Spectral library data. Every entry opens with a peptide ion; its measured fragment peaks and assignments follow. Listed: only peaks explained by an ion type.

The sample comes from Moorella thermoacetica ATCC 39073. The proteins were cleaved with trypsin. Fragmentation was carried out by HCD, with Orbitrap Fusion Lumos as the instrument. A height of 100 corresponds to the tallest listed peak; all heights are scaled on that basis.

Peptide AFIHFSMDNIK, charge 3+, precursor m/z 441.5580
110.0716 6 Imm-H
120.0811 40 Imm-F
147.1126 6 y1+
191.1182 17 a2+
496.2382 21 y8++
579.7776 100 b10-H2O++
707.3377 13 y6+
854.4066 22 y7+
Conf.: 98%

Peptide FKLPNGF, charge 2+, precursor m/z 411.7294
120.0811 100 Imm-F
166.0866 70 y1+
223.1078 21 y2+
269.1252 12 internal PNG
276.1707 33 b2+
371.2449 16 b3-H2O+
382.2106 5 internal LPNG
389.2554 36 b3+
416.1928 12 y4-H2O+
417.1769 34 y4-NH3+
434.2034 20 y4+
530.2643 9 y5-NH3+
547.2858 8 y5+
640.3442 6 b6-NH3+
658.3609 12 y6-NH3+
675.3834 8 y6+
Conf.: 98%